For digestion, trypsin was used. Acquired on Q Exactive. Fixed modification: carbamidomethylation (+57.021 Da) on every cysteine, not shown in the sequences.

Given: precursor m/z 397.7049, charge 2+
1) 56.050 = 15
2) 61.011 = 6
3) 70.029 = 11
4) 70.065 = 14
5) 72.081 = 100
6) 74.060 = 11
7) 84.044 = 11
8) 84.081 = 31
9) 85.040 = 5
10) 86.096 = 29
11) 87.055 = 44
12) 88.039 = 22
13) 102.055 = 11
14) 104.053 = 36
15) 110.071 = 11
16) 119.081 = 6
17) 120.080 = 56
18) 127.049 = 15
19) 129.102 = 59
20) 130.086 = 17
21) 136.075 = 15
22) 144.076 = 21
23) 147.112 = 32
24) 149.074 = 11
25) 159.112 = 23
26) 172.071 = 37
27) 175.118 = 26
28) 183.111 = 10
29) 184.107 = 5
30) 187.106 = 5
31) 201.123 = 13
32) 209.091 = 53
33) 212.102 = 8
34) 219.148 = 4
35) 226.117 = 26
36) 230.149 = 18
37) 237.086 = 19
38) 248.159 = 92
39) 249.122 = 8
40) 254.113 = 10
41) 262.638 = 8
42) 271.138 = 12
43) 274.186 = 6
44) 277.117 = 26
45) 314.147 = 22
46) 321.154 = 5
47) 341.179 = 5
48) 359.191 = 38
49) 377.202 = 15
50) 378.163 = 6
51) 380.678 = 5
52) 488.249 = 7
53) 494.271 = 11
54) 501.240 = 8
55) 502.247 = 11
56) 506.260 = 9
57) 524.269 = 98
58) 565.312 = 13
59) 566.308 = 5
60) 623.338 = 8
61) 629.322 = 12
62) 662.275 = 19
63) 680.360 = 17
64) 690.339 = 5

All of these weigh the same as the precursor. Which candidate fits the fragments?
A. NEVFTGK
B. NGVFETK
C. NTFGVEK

B: NGVFETK. Count of matched b and y ions: 2 for A, 9 for B and 2 for C.

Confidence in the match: high
Peak assignments: 147.112 -> y1+, 248.159 -> y2+, 377.202 -> y3+, 524.269 -> y4+, 262.638 -> y4++, 623.338 -> y5+, 680.360 -> y6+, 172.071 -> b2+, 271.138 -> b3+, 129.102 -> y1-H2O+, 130.086 -> y1-NH3+, 230.149 -> y2-H2O+, 359.191 -> y3-H2O+, 506.260 -> y4-H2O+, 254.113 -> b3-NH3+, 87.055 -> a1+, 144.076 -> a2+, 249.122 -> internal FE-CO, 277.117 -> internal FE, 378.163 -> internal FET, 72.081 -> V immonium, 74.060 -> T immonium, 84.044 -> E-H2O immonium, 84.081 -> K-NH3 immonium, 102.055 -> E immonium, 120.080 -> F immonium